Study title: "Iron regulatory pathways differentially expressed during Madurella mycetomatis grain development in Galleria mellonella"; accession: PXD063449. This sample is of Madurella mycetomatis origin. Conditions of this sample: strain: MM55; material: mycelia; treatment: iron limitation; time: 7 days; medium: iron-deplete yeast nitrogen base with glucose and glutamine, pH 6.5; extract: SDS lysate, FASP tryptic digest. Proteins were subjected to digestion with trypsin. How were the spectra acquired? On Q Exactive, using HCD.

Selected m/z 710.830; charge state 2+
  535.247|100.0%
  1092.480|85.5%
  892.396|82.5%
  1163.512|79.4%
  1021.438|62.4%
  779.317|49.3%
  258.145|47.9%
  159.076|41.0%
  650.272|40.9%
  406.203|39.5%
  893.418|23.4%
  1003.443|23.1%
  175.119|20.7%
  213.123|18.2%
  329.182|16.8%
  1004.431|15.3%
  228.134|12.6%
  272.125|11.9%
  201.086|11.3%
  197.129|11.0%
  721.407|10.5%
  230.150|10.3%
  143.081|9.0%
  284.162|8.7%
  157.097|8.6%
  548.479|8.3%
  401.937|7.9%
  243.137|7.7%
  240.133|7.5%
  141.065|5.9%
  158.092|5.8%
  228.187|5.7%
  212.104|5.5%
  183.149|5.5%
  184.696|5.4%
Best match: TGVAAELEDEGSSR
Confidence: very high
Theoretical neutral mass: 1419.6478 Da | Cleavages seen: 10 of 13 | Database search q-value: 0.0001 | Protein match: Stabilin-2 (MMYC01_204919, A0A175W6A7) | Protein's organism: Madurella mycetomatis | Measured neutral mass: 1419.645 Da
Peak labels:
  535.247 y5
  1092.480 y10
  892.396 y8
  1163.512 y11
  1021.438 y9
  779.317 y7
  258.145 b3
  159.076 b2
  650.272 y6
  406.203 y4
  175.119 y1
  329.182 b4
  228.134 internal GVA
  272.125 internal AAE
  201.086 internal AE
  230.150 a3
  143.081 internal AA
  157.097 internal GV
  240.133 b3-H2O
  141.065 b2-H2O
  158.092 y1-NH3